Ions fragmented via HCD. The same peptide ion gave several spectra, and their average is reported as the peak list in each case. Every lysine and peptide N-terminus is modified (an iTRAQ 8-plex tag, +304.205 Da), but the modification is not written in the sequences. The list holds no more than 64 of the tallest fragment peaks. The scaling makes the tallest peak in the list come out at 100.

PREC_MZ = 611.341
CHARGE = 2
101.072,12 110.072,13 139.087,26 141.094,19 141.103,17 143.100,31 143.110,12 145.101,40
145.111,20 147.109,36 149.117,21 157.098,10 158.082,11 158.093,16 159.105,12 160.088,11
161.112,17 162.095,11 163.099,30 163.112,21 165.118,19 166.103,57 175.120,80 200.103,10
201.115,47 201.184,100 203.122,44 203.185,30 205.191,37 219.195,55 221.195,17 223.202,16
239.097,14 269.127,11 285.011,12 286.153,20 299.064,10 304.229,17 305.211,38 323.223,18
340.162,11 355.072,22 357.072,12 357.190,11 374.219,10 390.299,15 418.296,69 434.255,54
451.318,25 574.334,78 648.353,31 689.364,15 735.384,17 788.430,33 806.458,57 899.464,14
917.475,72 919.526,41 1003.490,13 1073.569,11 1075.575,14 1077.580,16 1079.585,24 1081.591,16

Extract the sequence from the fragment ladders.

For precursor m/z 611.341 and charge 2+: neutral mass 1220.667 Da.

The y ladder begins at 19.018 (water plus a proton) and is read from the C-terminus:
y1 175.120: +156.102 = R
y3 374.219: +199.099 = a gap that could be A + Q
y5 574.334: +200.115 = a gap that could be L/I + S, or T + V
y6 689.364: +115.030 = D
y7 788.430: +99.066 = V
How far from the last y ion to MH+? 433.24 = E with the terminal +304.21

b ladder as read from the N-terminus, with a proton (1.007) as the base:
b1 434.255: +433.248 = E with the terminal +304.21
b3 648.353: +214.098 = a gap that could be D + V
b4 735.384: +87.031 = S

The complement of y 374.219 lies 113.08 from b 735.384: L/I

That gives EVDSL<199.099>R; these steps do not settle the rest. L stands for leucine or isoleucine, which have the same mass.

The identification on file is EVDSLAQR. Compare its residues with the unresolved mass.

199.099 Da is AQ, whose residues add up to 199.096.
The peptide's calculated mass is 1220.667 Da.

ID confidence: 99%
Matched peaks:
y1	175.120
y3	374.219
y5	574.334
y6	689.364
y7	788.430
b1	434.255
b3	648.353
b4	735.384
b6	919.526
y1-17	158.093
y2-17	286.153
y3-17	357.190
imm Q	101.072
tag ion	305.211